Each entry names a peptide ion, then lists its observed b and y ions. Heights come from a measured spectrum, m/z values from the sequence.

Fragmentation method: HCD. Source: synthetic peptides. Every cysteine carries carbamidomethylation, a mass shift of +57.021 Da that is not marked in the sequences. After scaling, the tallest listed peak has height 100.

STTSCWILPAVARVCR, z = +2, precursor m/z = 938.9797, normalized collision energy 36
m/z=175.119, I=68 y1; m/z=189.087, I=16 b2; m/z=335.150, I=7 y2; m/z=464.761, I=48 y8++;
m/z=521.303, I=39 y9++; m/z=537.197, I=14 b5; m/z=670.885, I=14 y11++; m/z=723.277, I=9 b6;
m/z=750.900, I=14 y12++; m/z=794.416, I=16 y13++; m/z=928.515, I=100 y8; m/z=1041.599, I=43 y9;
m/z=1154.683, I=27 y10

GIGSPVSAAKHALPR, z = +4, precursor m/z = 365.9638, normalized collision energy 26
m/z=171.113, I=8 b2; m/z=175.119, I=1 y1; m/z=272.172, I=5 y2; m/z=297.180, I=17 y5++;
m/z=361.227, I=2 y6++; m/z=382.896, I=100 y11+++; m/z=385.256, I=4 y3; m/z=396.746, I=4 y7++;
m/z=411.907, I=3 y12+++; m/z=412.219, I=2 b5; m/z=430.914, I=2 y13+++; m/z=432.264, I=6 y8++;
m/z=456.293, I=13 y4; m/z=475.780, I=66 y9++; m/z=525.314, I=23 y10++; m/z=573.841, I=43 y11++;
m/z=593.352, I=14 y5; m/z=721.447, I=3 y6; m/z=792.484, I=2 y7; m/z=950.553, I=4 y9

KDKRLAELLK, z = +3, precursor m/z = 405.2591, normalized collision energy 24
m/z=147.113, I=57 y1; m/z=187.144, I=2 y3++; m/z=244.129, I=20 b2; m/z=260.197, I=7 y2;
m/z=264.666, I=3 b4++; m/z=321.208, I=1 b5++; m/z=356.727, I=1 b6++; m/z=373.281, I=6 y3;
m/z=421.248, I=12 b7++; m/z=477.790, I=44 b8++; m/z=485.824, I=90 y8++; m/z=502.324, I=2 y4;
m/z=534.332, I=73 b9++; m/z=543.338, I=100 y9++; m/z=573.361, I=1 y5; m/z=686.445, I=1 y6;
m/z=712.446, I=1 b6; m/z=841.489, I=1 b7; m/z=954.573, I=5 b8

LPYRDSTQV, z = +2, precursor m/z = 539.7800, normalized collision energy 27
m/z=118.086, I=9 y1; m/z=211.144, I=9 b2; m/z=246.145, I=11 y2; m/z=347.193, I=2 y3;
m/z=417.211, I=8 b7++; m/z=481.241, I=48 b8++; m/z=483.238, I=100 y8++; m/z=530.309, I=3 b4;
m/z=645.336, I=3 b5; m/z=705.353, I=5 y6; m/z=732.367, I=7 b6; m/z=833.415, I=36 b7;
m/z=868.416, I=29 y7; m/z=961.474, I=26 b8; m/z=965.469, I=37 y8

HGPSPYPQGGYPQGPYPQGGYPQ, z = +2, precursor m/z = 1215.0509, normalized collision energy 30
m/z=147.076, I=9 y1; m/z=244.129, I=100 y2; m/z=407.193, I=8 y3; m/z=476.225, I=2 b5;
m/z=521.235, I=1 y5; m/z=639.289, I=3 b6; m/z=712.323, I=2 b14++; m/z=746.347, I=18 y7;
m/z=760.849, I=2 b15++; m/z=842.381, I=2 b16++; m/z=864.400, I=3 b8; m/z=921.421, I=1 b9;
m/z=954.937, I=2 b18++; m/z=978.443, I=7 b10; m/z=983.448, I=2 b19++; m/z=1006.463, I=1 y9;
m/z=1011.958, I=3 b20++; m/z=1063.484, I=5 y10; m/z=1093.490, I=4 b21++; m/z=1141.506, I=18 b11;
m/z=1288.596, I=7 y12; m/z=1366.617, I=7 b13; m/z=1423.639, I=8 b14; m/z=1520.692, I=3 b15;
m/z=1683.755, I=5 b16

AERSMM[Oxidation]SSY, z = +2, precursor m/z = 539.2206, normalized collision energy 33
m/z=182.081, I=100 y1; m/z=201.087, I=6 b2; m/z=269.113, I=43 y2; m/z=288.134, I=6 b5++;
m/z=356.145, I=4 y3; m/z=357.188, I=14 b3; m/z=361.652, I=18 b6++; m/z=405.168, I=8 b7++;
m/z=444.220, I=11 b4; m/z=448.684, I=2 b8++; m/z=503.181, I=2 y4; m/z=575.261, I=59 b5;
m/z=722.296, I=73 b6; m/z=809.328, I=36 b7; m/z=877.354, I=6 y7; m/z=896.360, I=41 b8;
m/z=1006.397, I=1 y8

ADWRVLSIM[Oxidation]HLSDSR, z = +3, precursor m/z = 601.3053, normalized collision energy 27
m/z=175.119, I=7 y1; m/z=187.071, I=1 b2; m/z=262.151, I=100 y2; m/z=357.680, I=20 y6++;
m/z=377.178, I=2 y3; m/z=414.722, I=3 b7++; m/z=431.198, I=12 y7++; m/z=464.210, I=35 y4;
m/z=471.264, I=1 b8++; m/z=487.740, I=2 y8++; m/z=529.252, I=1 b4; m/z=531.256, I=3 y9++;
m/z=544.781, I=4 b9++; m/z=577.294, I=32 y5; m/z=587.798, I=2 y10++; m/z=613.311, I=21 b10++;
m/z=628.320, I=2 b5; m/z=637.332, I=2 y11++; m/z=669.853, I=11 b11++; m/z=713.369, I=2 b12++;
m/z=714.353, I=23 y6; m/z=741.404, I=5 b6; m/z=770.882, I=41 b13++; m/z=808.422, I=1 y13++;
m/z=828.436, I=9 b7; m/z=861.388, I=4 y7; m/z=941.520, I=12 b8; m/z=1088.556, I=10 b9

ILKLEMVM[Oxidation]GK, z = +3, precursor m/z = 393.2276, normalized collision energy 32
m/z=147.113, I=22 y1; m/z=204.134, I=37 y2; m/z=225.623, I=1 y4++; m/z=227.175, I=8 b2;
m/z=351.170, I=86 y3; m/z=355.270, I=22 b3; m/z=450.238, I=45 y4; m/z=468.354, I=5 b4;
m/z=476.254, I=55 y8++; m/z=532.796, I=15 y9++; m/z=581.279, I=41 y5; m/z=597.397, I=7 b5;
m/z=710.321, I=57 y6; m/z=728.438, I=4 b6; m/z=823.405, I=100 y7; m/z=951.500, I=5 y8

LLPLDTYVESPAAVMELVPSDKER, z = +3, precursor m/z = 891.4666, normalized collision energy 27
m/z=175.119, I=4 y1; m/z=227.175, I=25 b2; m/z=324.228, I=11 b3; m/z=366.188, I=11 y6++;
m/z=415.722, I=4 y7++; m/z=432.257, I=7 y3; m/z=602.306, I=7 y10++; m/z=653.387, I=4 b6;
m/z=731.368, I=100 y6; m/z=771.403, I=25 y14++; m/z=814.919, I=36 y15++; m/z=830.437, I=25 y7;
m/z=879.441, I=54 y16++; m/z=928.975, I=71 y17++; m/z=943.521, I=14 y8; m/z=1010.506, I=39 y18++;
m/z=1061.030, I=25 y19++; m/z=1072.563, I=11 y9; m/z=1118.544, I=50 y20++; m/z=1175.086, I=11 y21++;
m/z=1203.604, I=14 y10; m/z=1223.612, I=36 y22++; m/z=1541.799, I=4 y14

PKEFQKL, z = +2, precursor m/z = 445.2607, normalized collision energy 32
m/z=132.102, I=39 y1; m/z=226.155, I=87 b2; m/z=260.197, I=100 y2; m/z=355.198, I=49 b3;
m/z=379.713, I=32 b6++; m/z=396.734, I=35 y6++; m/z=502.266, I=26 b4; m/z=535.324, I=41 y4;
m/z=630.325, I=33 b5; m/z=664.366, I=76 y5; m/z=758.420, I=25 b6; m/z=792.461, I=97 y6

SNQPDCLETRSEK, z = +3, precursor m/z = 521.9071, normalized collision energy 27
m/z=147.113, I=2 y1; m/z=202.082, I=12 b2; m/z=310.672, I=2 y5++; m/z=330.141, I=6 b3;
m/z=375.193, I=1 y6++; m/z=431.735, I=2 y7++; m/z=511.750, I=8 y8++; m/z=569.264, I=7 y9++;
m/z=617.790, I=100 y10++; m/z=620.336, I=2 y5; m/z=681.820, I=13 y11++; m/z=738.841, I=1 y12++;
m/z=749.379, I=1 y6

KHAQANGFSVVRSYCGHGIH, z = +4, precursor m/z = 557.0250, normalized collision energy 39
m/z=156.077, I=100 y1; m/z=169.103, I=1 b3++; m/z=232.124, I=3 y4++; m/z=266.161, I=5 b2;
m/z=269.161, I=6 y2; m/z=326.182, I=12 y3; m/z=337.198, I=4 b3; m/z=354.183, I=2 b7++;
m/z=457.891, I=1 y12+++; m/z=463.241, I=3 y4; m/z=471.233, I=3 b9++; m/z=520.263, I=3 y5;
m/z=536.294, I=4 b5; m/z=543.749, I=2 y9++; m/z=593.283, I=5 y10++; m/z=642.817, I=5 y11++;
m/z=686.333, I=17 y12++; m/z=707.358, I=4 b7; m/z=759.867, I=2 y13++; m/z=788.378, I=3 y14++;
m/z=845.399, I=2 y15++; m/z=941.459, I=2 b9

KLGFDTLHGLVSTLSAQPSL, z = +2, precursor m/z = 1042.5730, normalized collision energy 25
m/z=219.134, I=6 y2; m/z=316.187, I=71 y3; m/z=444.245, I=9 y4; m/z=515.282, I=1 y5;
m/z=561.303, I=4 b5; m/z=591.338, I=1 b11++; m/z=602.314, I=4 y6; m/z=685.377, I=2 b13++;
m/z=715.398, I=2 y7; m/z=741.919, I=6 b14++; m/z=775.435, I=4 b7; m/z=785.435, I=6 b15++;
m/z=816.446, I=1 y8; m/z=820.954, I=10 b16++; m/z=884.983, I=100 b17++; m/z=903.478, I=4 y9;
m/z=912.494, I=8 b8; m/z=933.510, I=5 b18++; m/z=969.515, I=2 b9; m/z=977.026, I=9 b19++;
m/z=1002.547, I=1 y10; m/z=1082.599, I=4 b10; m/z=1181.668, I=8 b11; m/z=1268.700, I=2 b12;
m/z=1309.711, I=2 y13; m/z=1482.832, I=2 b14; m/z=1768.959, I=1 b17